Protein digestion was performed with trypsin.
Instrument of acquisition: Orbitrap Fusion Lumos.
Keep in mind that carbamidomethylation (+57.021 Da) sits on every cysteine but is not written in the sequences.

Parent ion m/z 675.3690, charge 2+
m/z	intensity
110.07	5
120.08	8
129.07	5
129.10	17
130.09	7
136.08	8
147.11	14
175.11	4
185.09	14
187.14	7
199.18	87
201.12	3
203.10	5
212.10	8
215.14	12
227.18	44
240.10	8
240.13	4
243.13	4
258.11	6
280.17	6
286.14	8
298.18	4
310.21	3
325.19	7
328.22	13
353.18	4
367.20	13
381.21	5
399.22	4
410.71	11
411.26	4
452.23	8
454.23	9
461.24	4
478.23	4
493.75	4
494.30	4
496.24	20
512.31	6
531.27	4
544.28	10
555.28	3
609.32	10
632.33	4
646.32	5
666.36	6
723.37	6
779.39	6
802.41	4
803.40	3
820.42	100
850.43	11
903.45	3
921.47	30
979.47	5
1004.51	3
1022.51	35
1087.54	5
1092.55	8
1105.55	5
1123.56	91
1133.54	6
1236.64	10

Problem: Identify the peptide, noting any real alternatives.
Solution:
1. ILTTTPNIEGYK 0.99

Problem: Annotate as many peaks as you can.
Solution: y1-H2O = 129.10 | y1-NH3 = 130.09 | imm. Y = 136.08 | y1 = 147.11 | int(TT-CO) = 175.11 | int(TT-H2O) = 185.09 | int(LT-CO) = 187.14 | a2 = 199.18 | int(TT) = 203.10 | int(PN) = 212.10 | int(LT) = 215.14 | b2 = 227.18 | int(IE) = 243.13 | b3-H2O = 310.21 | int(PNI) = 325.19 | b3 = 328.22 | y6-H2O++ = 353.18 | y3 = 367.20 | y7++ = 410.71 | b4-H2O = 411.26 | y8-H2O++ = 452.23 | int(PNIE) = 454.23 | y8++ = 461.24 | y4-H2O = 478.23 | y4 = 496.24 | b5-H2O = 512.31 | y5 = 609.32 | prec-H2O++ = 666.36 | y6 = 723.37 | y7-H2O = 802.41 | y7-NH3 = 803.40 | y7 = 820.42 | y8-H2O = 903.45 | y8 = 921.47 | y9-H2O = 1004.51 | y9 = 1022.51 | y10-H2O = 1105.55 | y10 = 1123.56 | y11 = 1236.64
Apparently also in the isolation window: EQLEAFEEQVK (2+), giving b2 = 258.11 | y5 = 632.33 | y6 = 779.39 | y7 = 850.43 | y8 = 979.47 | y9 = 1092.55